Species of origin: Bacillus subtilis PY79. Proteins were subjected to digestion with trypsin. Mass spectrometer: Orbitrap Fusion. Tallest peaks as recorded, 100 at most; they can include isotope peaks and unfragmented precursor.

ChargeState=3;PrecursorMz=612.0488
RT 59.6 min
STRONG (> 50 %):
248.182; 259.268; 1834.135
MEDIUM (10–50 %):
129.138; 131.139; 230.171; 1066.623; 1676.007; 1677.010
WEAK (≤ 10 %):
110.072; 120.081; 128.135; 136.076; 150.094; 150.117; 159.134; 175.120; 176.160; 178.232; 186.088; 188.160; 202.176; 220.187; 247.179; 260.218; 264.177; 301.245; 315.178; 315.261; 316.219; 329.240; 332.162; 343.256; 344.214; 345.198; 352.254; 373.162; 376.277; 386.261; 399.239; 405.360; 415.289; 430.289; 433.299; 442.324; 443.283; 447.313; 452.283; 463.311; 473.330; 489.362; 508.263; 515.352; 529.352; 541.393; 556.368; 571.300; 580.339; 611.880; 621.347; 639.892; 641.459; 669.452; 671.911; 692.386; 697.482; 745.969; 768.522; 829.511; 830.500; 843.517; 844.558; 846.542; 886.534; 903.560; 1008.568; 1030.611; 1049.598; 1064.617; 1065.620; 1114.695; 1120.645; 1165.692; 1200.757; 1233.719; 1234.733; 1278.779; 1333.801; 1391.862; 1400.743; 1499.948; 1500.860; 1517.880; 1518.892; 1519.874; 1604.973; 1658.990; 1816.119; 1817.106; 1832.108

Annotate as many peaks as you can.
y1 +R (175.120), y6 (846.542), y7 +G (903.560), y7 2+ (452.283), y8 +Y (1066.623), y9 +V (1165.692), y10 +L (1278.779), y10 2+ (639.892), y11 +L (1391.862), y12 2+ +V (745.969), b1 +[+229.1629]-N (344.214), b2 +V (443.283), b3 +L (556.368), b4 +L (669.452), b5 +V (768.522), y2-NH3 (515.352), y5-H2O 2+ (386.261), y6-NH3 (829.511), y7-NH3 (886.534), y8-NH3 (1049.598), a1 (316.219), a2 (415.289), a4 (641.459), p (1834.135), imm. Y (136.076), cleaved tag (230.171), tag reporter (128.135), tag reporter (129.138), tag reporter (131.139)

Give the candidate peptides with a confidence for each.
[+229.1629]-NVLLVYGGGSIK[+229.1629]R
Confidence: 99%

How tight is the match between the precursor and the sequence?
The deviation from the calculated m/z of 612.0487 is +0.2 ppm.

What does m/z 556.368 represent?
That's b3 at m/z 556.368, in other words the first 3 residues (NVL), charge 1+.

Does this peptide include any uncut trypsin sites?
The missed-cleavage count is 1, with no cut after K12.